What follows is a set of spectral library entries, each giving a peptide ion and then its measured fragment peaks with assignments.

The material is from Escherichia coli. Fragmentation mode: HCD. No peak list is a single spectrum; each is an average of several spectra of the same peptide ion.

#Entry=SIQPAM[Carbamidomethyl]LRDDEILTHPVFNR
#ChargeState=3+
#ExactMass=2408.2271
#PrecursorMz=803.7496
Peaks
173.128; 459 "a2+" | 175.119; 106 "y1+" | 201.123; 179 "b2+" | 218.149; 34 | 239.113; 32 | 249.159; 45 | 316.679; 38 "y5++" | 329.182; 87 "b3+" | 348.069; 31 | 385.208; 113 "y6++"
436.232; 38 "y3+" | 535.298; 33 "y4+" | 572.322; 43 | 582.306; 51 | 587.315; 78 | 600.314; 43 | 604.800; 57 | 615.328; 33 "y5-NH3+" | 632.351; 841 "y5+" | 643.355; 34
653.347; 39 | 659.350; 117 | 661.343; 70 | 671.347; 71 | 684.807; 33 | 685.303; 40 | 690.362; 40 | 696.030; 98 | 696.362; 195 | 702.035; 74
717.877; 38 | 740.383; 45 | 751.382; 45 | 759.403; 39 | 762.737; 33 | 763.072; 64 | 768.408; 55 | 768.741; 502 | 836.937; 34 | 870.458; 169 "y7+"
880.419; 35 | 895.959; 79 | 939.996; 52 | 946.484; 33 | 979.516; 36 | 980.010; 101 | 983.535; 65 "y8+" | 988.520; 1000 | 999.464; 36 | 1035.526; 36
1043.542; 31 | 1044.042; 161 | 1052.552; 155 | 1063.525; 34 | 1079.537; 39 | 1184.602; 48 | 1208.592; 104 | 1225.659; 37 "y10+" | 1321.674; 82 | 1434.759; 66
1491.752; 32 | 1492.776; 34 | 1517.795; 88 | 1535.802; 105
Est. probability: 85%
Alternatives: SIQPAMLRD[Carbamidomethyl]DEILTHPVFNR, probability 5%; SIQPAMLRDD[Carbamidomethyl]EILTHPVFNR, probability 5%

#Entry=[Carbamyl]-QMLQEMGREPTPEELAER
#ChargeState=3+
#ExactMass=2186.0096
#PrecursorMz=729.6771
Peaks
101.071; 156 "imm Q" | 110.072; 90 | 129.066; 114 | 129.102; 211 | 130.086; 91 | 136.076; 214 | 141.066; 155 | 144.077; 260 "a1+" | 147.113; 220 | 159.077; 101
172.072; 1000 "b1+" | 175.119; 271 "y1+" | 187.071; 210 | 199.108; 95 "internal PT" | 201.123; 165 | 210.087; 127 | 215.139; 170 "internal EL-CO" | 229.118; 100 | 230.077; 155 | 243.134; 156 "internal EL"
258.091; 125 | 258.108; 188 "internal QE" | 258.145; 148 | 276.155; 177 | 286.085; 200 "b2-NH3+" | 300.155; 172 | 303.112; 379 "b2+" | 343.233; 117 | 350.218; 215 | 371.195; 130 "internal LQE"
375.223; 180 | 422.213; 176 "y7++" | 474.292; 155 | 488.283; 138 "y4+" | 586.335; 100 | 602.386; 108 | 617.326; 130 "y5+" | 623.879; 117 | 636.861; 169 | 692.341; 259 "y12++"
701.382; 175 | 757.866; 378 "y13++" | 766.902; 135 | 813.381; 116 "y14-H2O++" | 822.387; 372 "y14++" | 823.924; 107 | 829.511; 86 | 843.419; 388 "y7+" | 877.412; 167 "y15-H2O++" | 877.907; 281 "y15-NH3++"
881.437; 235 | 886.417; 594 "y15++" | 936.955; 111 | 942.958; 418 "y16++" | 944.554; 93 | 945.958; 173 | 974.510; 157 | 996.607; 119 | 1008.479; 545 "y17++" | 1041.521; 229 "y9+"
1058.583; 285 | 1171.669; 151 | 1272.716; 245 | 1401.758; 132
Est. probability: 99%